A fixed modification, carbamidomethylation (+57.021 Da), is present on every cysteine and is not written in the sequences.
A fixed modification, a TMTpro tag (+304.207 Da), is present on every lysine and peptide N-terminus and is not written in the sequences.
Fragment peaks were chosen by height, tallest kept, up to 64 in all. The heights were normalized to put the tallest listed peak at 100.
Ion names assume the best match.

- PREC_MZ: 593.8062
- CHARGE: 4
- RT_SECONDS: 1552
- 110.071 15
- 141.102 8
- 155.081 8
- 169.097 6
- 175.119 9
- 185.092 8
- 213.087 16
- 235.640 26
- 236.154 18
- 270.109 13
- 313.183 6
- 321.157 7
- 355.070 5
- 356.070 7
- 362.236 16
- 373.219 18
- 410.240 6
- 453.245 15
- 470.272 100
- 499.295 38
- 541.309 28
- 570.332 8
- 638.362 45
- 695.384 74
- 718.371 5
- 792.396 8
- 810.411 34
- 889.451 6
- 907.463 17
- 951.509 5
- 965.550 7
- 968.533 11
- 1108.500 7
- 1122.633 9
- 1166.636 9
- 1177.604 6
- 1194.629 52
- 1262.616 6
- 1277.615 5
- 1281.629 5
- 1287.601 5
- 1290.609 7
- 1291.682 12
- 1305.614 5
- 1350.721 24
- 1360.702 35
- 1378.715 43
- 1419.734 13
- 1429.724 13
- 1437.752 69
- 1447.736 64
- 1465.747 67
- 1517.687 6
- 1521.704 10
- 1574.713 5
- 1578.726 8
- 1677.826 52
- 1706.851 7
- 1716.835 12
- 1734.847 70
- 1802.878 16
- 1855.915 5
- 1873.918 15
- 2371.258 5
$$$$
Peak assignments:
- y_1, 175.119
- y_3, 373.219
- y_4, 470.272
- y_4²⁺, 235.640
- y_5, 541.309
- y_6, 638.362
- y_7, 695.384
- y_8, 810.411
- y_9, 907.463
- y_18, 1802.878
- y_19, 1873.918
- b_1, 362.236
- b_2, 499.295
- b_3, 570.332
- b_7, 968.533
- b_9, 1194.629
- b_10, 1291.682
- b_11, 1378.715
- b_12, 1465.747
- b_14, 1677.826
- b_15, 1734.847
- y_4-NH3, 453.245
- y_8-H2O, 792.396
- y_9-H2O, 889.451
- y_19-H2O, 1855.915
- b_7-NH3, 951.509
- b_9-NH3, 1177.604
- b_11-H2O, 1360.702
- b_12-H2O, 1447.736
- b_15-H2O, 1716.835
- a_9, 1166.636
- a_11, 1350.721
- a_12, 1437.752
- a_15, 1706.851
- internal PA-CO, 141.102
- internal GP, 155.081
- internal PA, 169.097
- internal PS, 185.092
- internal PD, 213.087
- internal PDG, 270.109
- imm H, 110.071
Top hit: GHAGGQRPEPSSPDGPAPPTR
Assignment confidence: high, 99%
Modifications: only the fixed ones; Precursor mass error: +0.1 ppm; Intensity explained: 87%; Backbone bonds with an ion: 15 of 20; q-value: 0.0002; Source protein: GTP-binding protein REM 2 (Rem2, Q9WTY2); Residues: 285-305; Protein's organism: Rattus norvegicus; Residues whose order the peaks leave open: G4-R7, P8-E9, P19-T20

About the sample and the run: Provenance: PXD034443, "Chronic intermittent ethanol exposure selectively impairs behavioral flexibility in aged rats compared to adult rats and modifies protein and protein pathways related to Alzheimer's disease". The sample is from Rattus norvegicus. Experimental condition: material: hippocampus; time: young adult (8 weeks old at start); tmt mix: ethanol gavage and water gavage rats; fraction: 12. Protein cleavage by trypsin. The instrument in this experiment was Q Exactive HF.